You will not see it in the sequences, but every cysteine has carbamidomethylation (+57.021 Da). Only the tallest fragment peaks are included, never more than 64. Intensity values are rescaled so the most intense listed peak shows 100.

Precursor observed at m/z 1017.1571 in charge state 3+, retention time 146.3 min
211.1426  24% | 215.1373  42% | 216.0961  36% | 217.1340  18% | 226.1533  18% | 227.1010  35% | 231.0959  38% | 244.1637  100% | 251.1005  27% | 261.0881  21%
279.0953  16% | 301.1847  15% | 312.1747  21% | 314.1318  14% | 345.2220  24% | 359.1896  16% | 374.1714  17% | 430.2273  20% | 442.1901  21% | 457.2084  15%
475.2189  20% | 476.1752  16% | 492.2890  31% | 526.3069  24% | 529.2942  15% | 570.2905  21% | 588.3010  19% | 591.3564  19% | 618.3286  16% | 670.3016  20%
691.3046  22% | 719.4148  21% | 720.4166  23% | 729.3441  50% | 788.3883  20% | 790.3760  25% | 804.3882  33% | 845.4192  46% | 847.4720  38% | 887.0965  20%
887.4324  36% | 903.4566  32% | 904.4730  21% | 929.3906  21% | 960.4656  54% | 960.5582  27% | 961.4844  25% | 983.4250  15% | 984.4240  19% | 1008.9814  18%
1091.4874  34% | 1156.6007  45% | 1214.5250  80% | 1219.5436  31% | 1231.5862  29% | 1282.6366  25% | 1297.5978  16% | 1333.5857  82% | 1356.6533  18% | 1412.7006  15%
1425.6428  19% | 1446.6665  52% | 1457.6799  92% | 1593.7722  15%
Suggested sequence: LPIYMGEVGPVWSYPESQLDCVVADPK
Assignment confidence: 90%
Modifications: only the fixed ones
Chemical formula: C139H209N31O42S2
Calculated monoisotopic mass: 3048.4613 Da
Precursor error: -3.9 ppm
Intensity explained: 32%
From protein: Sorting nexin (SNX9, A0A671Y6U7)
Organism: Sparus aurata
Neutral mass: 3048.449 Da
Assignments:
244.1637: y2
359.1896: y3
430.2273: y4
529.2942: y5
788.3883: y7
1231.5862: y11
1457.6799: y13
729.3441: y13^2
211.1426: b2
618.3286: b5
804.3882: b7
903.4566: b8
1156.6007: b11
226.1533: y2-H2O
314.1318: int(PES)
442.1901: int(PESQ)
670.3016: int(PESQLD)
691.3046: int(PIYMGE)

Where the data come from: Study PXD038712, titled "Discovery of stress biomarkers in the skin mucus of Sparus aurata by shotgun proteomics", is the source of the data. Derived from Sparus aurata. The sample: material: skin mucus; treatment: hypoxia. The proteins had been digested by trypsin. Mass spectrometer: Q Exactive.